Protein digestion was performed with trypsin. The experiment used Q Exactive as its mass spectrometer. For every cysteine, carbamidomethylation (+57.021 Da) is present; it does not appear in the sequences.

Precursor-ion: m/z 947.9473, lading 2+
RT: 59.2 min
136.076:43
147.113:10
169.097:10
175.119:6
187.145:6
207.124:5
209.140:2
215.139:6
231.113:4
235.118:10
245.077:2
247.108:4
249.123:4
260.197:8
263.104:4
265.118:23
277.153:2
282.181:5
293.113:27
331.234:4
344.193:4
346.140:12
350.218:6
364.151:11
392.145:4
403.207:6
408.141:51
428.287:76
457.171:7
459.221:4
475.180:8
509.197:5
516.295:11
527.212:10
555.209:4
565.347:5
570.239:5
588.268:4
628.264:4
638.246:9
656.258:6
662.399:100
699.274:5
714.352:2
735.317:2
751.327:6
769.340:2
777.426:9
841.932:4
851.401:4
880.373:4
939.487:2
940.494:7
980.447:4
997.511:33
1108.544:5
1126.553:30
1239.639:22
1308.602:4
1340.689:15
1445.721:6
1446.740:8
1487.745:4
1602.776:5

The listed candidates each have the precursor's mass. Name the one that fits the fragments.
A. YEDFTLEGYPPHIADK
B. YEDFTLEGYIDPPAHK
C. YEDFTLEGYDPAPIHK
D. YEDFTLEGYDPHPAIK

YEDFTLEGYDPHPAIK, candidate D. Matched b and y ion counts: 14 for A, 14 for B, 16 for C and 19 for D.

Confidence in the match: 99%
Fragment annotation: 136.08: Imm-Y, 147.11: y1+, 169.10: internal PA, 187.15: internal TL-CO, 207.12: internal PH-CO, 215.14: internal TL, 231.11: internal FT-H2O, 235.12: internal PH, 245.08: internal ED, 249.12: internal FT, 260.20: y2+, 263.10: internal DF, 265.12: a2+, 282.18: internal PAI, 293.11: b2+, 331.23: y3+, 346.14: internal DFT-H2O, 364.15: internal DFT, 392.15: internal EDF, 403.21: internal PHPA, 408.14: b3+, 428.29: y4+, 516.30: internal PHPAI, 527.21: a4+, 555.21: b4+, 565.35: y5+, 628.26: a5+, 638.25: b5-H2O+, 656.26: b5+, 662.40: y6+, 751.33: b6-H2O+, 769.34: b6+, 777.43: y7+, 880.37: b7-H2O+, 940.49: y8+, 997.51: y9+, 1108.54: y10-H2O+, 1126.55: y10+, 1239.64: y11+, 1340.69: y12+, 1487.75: y13+, 1602.78: y14+